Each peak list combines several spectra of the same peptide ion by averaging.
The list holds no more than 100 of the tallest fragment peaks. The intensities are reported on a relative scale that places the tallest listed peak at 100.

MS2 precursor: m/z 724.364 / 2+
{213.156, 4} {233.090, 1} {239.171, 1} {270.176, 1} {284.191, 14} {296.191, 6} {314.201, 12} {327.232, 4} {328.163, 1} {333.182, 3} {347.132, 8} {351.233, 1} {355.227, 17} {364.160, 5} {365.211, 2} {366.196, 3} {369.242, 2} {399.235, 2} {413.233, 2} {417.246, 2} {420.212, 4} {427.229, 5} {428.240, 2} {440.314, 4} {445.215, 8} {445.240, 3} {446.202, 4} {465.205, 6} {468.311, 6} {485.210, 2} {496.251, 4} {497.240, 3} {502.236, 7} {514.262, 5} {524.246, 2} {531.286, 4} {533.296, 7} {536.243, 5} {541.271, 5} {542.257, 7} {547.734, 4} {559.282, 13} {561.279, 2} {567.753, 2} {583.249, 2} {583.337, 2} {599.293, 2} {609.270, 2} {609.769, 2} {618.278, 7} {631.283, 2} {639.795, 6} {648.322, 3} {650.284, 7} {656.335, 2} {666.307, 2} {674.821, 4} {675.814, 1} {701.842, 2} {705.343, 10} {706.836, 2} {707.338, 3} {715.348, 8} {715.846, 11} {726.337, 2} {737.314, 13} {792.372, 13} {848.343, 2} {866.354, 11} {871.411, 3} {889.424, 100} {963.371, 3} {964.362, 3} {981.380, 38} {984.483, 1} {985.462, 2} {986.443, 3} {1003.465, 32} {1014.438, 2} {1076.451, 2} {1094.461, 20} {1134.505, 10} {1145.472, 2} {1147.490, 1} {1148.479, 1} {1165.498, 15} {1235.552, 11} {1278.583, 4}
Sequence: VLTMNPSGDLSSAR - high, 99%
Modifications: none
Theoretical neutral mass: 1446.7137 Da
Order not shown by the fragments: S12-R14
What each peak is: y3+ (333.18), y4+ (420.21), y5+ (533.30), y6+ (648.32), y7+ (705.34), y8+ (792.37), y9+ (889.42), y9++ (445.22), y10+ (1003.47), y10++ (502.24), y11+ (1134.51), y11++ (567.75), y12+ (1235.55), y12++ (618.28), y13++ (674.82), b2+ (213.16), b3+ (314.20), b4+ (445.24), b5+ (559.28), b6+ (656.34), y9-H2O+ (871.41), y10-H2O+ (985.46), y10-NH3+ (986.44), y12-H2O++ (609.27), y12-NH3++ (609.77), y13-NH3++ (666.31), b3-H2O+ (296.19), b4-H2O+ (427.23), b5-H2O+ (541.27), b5-NH3+ (542.26), b7-NH3+ (726.34), a4+ (417.25), a5+ (531.29), prec-H2O++ (715.35), prec-NH3++ (715.85), internal TM (233.09), internal TMN (347.13), b4-H2O+ isotope (428.24)

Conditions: Organism(s): Zea mays. The method of fragmentation was CID.